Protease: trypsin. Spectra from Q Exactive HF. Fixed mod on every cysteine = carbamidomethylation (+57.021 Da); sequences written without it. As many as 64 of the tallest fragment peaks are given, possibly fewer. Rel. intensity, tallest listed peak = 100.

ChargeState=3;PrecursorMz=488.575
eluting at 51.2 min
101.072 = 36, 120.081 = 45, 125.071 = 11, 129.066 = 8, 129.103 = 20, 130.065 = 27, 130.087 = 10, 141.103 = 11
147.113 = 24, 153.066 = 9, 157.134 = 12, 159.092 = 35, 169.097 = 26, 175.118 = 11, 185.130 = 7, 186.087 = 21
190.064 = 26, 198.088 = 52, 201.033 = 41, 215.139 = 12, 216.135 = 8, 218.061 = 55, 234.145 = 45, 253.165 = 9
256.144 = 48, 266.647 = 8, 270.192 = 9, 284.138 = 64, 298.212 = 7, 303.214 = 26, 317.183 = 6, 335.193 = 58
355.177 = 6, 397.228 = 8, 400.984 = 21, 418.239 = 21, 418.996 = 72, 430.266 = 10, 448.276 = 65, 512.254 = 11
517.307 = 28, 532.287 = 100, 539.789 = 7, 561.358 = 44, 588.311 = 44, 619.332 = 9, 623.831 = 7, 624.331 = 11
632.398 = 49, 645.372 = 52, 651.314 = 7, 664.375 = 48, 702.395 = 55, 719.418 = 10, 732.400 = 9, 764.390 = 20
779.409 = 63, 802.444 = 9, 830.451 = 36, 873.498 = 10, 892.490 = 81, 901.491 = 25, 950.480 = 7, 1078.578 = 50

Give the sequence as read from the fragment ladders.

The precursor is at m/z 488.575, its charge is 3+, and its neutral mass is 1462.703 Da.

y ions read from the C-terminal end; the starting point is water plus a proton (19.018):
y1 147.113: +128.095 = K
y2 303.214: +156.101 = R
y3 418.239: +115.025 = D
y4 517.307: +99.068 = V
y5 664.375: +147.068 = F
y6 779.409: +115.034 = D
y7 892.490: +113.081 = L/I
y8 1078.578: +186.088 = W
From the last y ion up to MH+: 385.13 = a gap of unknown composition

So far the sequence reads [385.13 Da]WLDFVDRK, with masses in place of the unread parts. L = Leu or Ile.

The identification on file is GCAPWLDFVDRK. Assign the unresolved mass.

GC(+57.02)AP accounts for the 385.13 gap (calc. 385.142).
Its calculated mass is 1462.703 Da, and the precursor gives 1462.703.

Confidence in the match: very strong, 99%
Interpreted peaks: 120.081 (F immonium) | 129.103 (y1-H2O) | 130.087 (y1-NH3) | 147.113 (y1) | 159.092 (W immonium) | 190.064 (a2) | 218.061 (b2) | 303.214 (y2) | 355.177 (internal-APW) | 418.239 (y3) | 517.307 (y4) | 539.789 (y8(2+)) | 588.311 (y9(2+)) | 623.831 (y10(2+)) | 624.331 (y10(2+)+i) | 664.375 (y5) | 779.409 (y6) | 892.490 (y7) | 1078.578 (y8)
Looks chimeric with: IRFDLGQAILTSK, charge 3, m/z 487.95; its peaks: 234.145 (y2) | 270.192 (b2) | 335.193 (y3) | 448.276 (y4) | 532.287 (b4) | 561.358 (y5) | 632.398 (y6) | 645.372 (b5) | 702.395 (b6) | 830.451 (b7) | 901.491 (b8)